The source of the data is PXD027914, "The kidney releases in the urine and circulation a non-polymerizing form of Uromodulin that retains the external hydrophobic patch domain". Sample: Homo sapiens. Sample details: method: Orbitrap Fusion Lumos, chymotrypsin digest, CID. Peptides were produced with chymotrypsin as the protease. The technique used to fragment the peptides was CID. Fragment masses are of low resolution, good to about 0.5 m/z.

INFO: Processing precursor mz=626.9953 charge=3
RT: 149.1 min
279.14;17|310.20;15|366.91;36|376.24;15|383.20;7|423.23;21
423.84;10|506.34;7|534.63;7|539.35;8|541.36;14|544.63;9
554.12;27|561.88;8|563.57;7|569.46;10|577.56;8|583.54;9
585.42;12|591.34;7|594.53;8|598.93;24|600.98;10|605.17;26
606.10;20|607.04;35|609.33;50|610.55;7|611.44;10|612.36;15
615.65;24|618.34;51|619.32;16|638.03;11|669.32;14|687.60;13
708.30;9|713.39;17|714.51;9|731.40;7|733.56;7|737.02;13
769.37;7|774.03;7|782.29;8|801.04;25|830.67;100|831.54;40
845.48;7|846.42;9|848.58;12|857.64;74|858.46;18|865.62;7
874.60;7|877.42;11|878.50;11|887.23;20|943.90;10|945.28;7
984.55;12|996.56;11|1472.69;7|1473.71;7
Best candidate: TSDSDVPSGVTEVVVKLF - probable
Mods: none | Elemental formula: C83H135N19O30 | Monoisotopic mass: 1877.9622 Da | Precursor error: +1.0 ppm | Share of listed intensity explained: 22% | Cleavages seen: 6 of 17 | Organism: Homo sapiens | Termini: one end was not made by the enzyme | Order taken from the database: T1-G9, T11-V14
Annotated peaks: y2 = 279.14, y4 = 506.34, b9^2 = 423.84, b10 = 945.28, b15 = 1472.69, b15^2 = 737.02, b16^2 = 801.04, b17^2 = 857.64, b17-H2O^2 = 848.58, b6 or y5 = 605.17, y12^2 or b13^2 = 638.03, y13^2 or b14^2 = 687.60, b9 or y16^2 = 846.42, b15 isotope = 1473.71